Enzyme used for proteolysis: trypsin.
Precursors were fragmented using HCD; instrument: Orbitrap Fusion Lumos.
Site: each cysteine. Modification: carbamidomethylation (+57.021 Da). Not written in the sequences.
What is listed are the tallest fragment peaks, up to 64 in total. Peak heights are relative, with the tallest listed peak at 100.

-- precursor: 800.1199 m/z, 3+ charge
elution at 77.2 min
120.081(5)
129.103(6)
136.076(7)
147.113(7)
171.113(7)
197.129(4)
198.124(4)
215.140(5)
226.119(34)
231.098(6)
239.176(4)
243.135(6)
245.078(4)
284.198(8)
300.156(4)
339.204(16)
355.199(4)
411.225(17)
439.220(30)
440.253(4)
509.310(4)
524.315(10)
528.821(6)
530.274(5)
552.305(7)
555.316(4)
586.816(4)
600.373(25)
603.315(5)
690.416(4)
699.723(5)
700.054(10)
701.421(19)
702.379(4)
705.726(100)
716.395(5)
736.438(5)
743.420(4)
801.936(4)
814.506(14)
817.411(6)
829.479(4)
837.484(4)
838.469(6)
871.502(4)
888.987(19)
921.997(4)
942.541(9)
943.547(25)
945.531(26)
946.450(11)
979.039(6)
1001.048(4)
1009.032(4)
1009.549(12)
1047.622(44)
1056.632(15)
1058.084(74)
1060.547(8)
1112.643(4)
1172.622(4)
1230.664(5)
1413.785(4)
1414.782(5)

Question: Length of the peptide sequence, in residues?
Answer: Peptide length = 21 residues.

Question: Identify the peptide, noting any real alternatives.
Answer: {"LGIPQITYVDEILELTPEKVK": "99%"}

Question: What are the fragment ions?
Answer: 147.113 -> y1 +K | 600.373 -> y5 | 701.421 -> y6 +T | 814.506 -> y7 +L | 943.547 -> y8 +E | 1056.632 -> y9 +L | 528.821 -> y9²⁺ | 1413.785 -> y12 +DEI | 838.469 -> y14²⁺ +YV | 888.987 -> y15²⁺ +T | 945.531 -> y16²⁺ +I | 1058.084 -> y18²⁺ +PQ | 705.726 -> y18³⁺ | 743.420 -> y19³⁺ +I | 171.113 -> b2 +LG | 284.198 -> b3 +I | 509.310 -> b5 +PQ | 129.103 -> y1-H2O | 1001.048 -> y17-NH3²⁺ | 339.204 -> int(IPQ) | 355.199 -> int(PEK) | 440.253 -> int(PQIT) | 603.315 -> int(PQITY) | 136.076 -> Y immonium | 1414.782 -> y12+i